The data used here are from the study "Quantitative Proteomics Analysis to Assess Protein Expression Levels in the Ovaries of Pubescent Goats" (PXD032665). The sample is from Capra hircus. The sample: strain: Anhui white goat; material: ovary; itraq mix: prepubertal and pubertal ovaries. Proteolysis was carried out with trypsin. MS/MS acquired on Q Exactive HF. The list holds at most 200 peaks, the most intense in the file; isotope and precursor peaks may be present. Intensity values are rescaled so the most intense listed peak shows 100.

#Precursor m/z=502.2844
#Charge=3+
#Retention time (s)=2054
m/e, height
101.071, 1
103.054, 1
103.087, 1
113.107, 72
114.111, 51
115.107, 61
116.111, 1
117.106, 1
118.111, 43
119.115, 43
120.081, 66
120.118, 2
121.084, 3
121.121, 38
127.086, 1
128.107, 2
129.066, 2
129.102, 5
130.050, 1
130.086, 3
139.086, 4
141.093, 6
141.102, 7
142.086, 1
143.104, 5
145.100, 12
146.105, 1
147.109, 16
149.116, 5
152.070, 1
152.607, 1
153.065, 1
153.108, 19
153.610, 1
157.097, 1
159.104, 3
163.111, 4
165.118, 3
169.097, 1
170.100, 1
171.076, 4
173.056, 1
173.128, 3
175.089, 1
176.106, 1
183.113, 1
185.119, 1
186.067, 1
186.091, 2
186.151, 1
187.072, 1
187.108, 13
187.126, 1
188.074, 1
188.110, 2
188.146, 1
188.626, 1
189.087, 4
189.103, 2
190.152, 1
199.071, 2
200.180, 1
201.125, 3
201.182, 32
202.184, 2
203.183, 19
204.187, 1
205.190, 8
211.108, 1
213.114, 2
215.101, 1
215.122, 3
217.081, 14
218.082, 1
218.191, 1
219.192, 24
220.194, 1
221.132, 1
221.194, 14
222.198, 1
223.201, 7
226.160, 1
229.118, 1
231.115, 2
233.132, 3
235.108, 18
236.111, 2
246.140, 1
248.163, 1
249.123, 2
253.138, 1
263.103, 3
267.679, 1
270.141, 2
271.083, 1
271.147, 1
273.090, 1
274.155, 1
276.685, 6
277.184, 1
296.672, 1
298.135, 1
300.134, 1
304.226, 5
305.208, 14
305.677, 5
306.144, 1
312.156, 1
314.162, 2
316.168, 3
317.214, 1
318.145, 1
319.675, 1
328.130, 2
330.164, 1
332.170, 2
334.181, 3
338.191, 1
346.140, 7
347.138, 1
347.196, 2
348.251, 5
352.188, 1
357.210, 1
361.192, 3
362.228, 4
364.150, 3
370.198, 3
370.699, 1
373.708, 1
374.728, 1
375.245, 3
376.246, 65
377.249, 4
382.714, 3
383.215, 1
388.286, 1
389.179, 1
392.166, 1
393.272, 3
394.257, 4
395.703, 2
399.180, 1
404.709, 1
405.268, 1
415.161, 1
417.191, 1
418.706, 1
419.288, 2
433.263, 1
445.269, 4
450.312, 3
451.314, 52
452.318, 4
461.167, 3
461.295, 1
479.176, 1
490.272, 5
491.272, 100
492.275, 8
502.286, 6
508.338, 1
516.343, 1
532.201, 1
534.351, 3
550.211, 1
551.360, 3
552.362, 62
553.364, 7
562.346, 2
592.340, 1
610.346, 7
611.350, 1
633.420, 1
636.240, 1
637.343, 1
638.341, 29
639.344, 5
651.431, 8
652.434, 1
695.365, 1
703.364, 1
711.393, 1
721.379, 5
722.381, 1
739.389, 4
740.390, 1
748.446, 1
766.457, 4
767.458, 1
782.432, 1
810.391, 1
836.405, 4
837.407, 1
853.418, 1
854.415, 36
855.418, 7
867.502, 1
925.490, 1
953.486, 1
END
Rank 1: (+304.21)-ADFTDVTK(+304.21)
Posterior probability: 0.99
PTMs: an iTRAQ 8-plex tag on the N-terminus and an iTRAQ 8-plex tag on K8
Elemental formula: C53[13C]14H109N15[15N]2O21
Bonds covered: 7 of 7
Neutral mass: 1503.831 Da
Order not fixed by the main ion series: none
Assigned peaks: reporter ion 113.107; reporter ion 114.111; reporter ion 115.107; reporter ion 116.111; reporter ion 117.106; reporter ion 118.111; reporter ion 119.115; reporter ion 120.118; reporter ion 121.121; int DV-CO 187.108; int DV-CO 13C 188.110; int TD-CO 189.087; int TD-H2O 199.071; int DV 215.101; int TD 217.081; int TD 13C 218.082; y1++ 226.160; int DF-CO 235.108; int DF-CO 13C 236.111; int FT 249.123; int DF 263.103; y2-H2O++ 267.679; y2++ 276.685; y2++ 13C 277.184; tag ion 305.208; y3-H2O++ 317.214; int DFT-H2O 346.140; a1 348.251; int DFT 364.150; y4-H2O++ 374.728; b1 376.246; b1 13C 377.249; y1 451.314; y1 13C 452.318; int DFTD 479.176; b2 491.272; b2 13C 492.275; prec+++ 502.286; y2-H2O 534.351; y2 552.362; y2 13C 553.364; a3 610.346; a3 13C 611.350; y3-H2O 633.420; b3 638.341; b3 13C 639.344; y3 651.431; y3 13C 652.434; a4 711.393; b4-H2O 721.379; b4-H2O 13C 722.381; b4 739.389; b4 13C 740.390; y4-H2O 748.446; y4 766.457; y4 13C 767.458; b5-H2O 836.405; b5-H2O 13C 837.407; b5 854.415; b5 13C 855.418; y5 867.502; a6 925.490; b6 953.486